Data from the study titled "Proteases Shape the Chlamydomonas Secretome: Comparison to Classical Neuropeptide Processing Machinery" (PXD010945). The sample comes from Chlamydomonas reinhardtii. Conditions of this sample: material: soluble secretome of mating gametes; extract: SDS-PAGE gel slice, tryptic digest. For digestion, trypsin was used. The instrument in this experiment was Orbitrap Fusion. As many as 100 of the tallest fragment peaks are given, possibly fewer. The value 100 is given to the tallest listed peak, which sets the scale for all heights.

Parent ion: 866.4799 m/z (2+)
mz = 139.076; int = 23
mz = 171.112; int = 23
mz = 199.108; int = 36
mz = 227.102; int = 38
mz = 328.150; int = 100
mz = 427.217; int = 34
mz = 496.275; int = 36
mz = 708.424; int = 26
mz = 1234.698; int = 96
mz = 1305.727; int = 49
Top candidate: TPEVAGLQDLLVYSVK (fairly confident)
Modified residues: none; Precursor error: -0.1 ppm; Backbone bonds with an ion: 6 of 15; Neutral mass: 1730.945 Da; Order not shown by the fragments: T1-P2, G6-L10, L11-V12, Y13-K16
Peak assignments:
mz,ion
496.275,y4
708.424,y6
1234.698,y11
1305.727,y12
199.108,b2
328.150,b3
427.217,b4
171.112,a2
227.102,int PE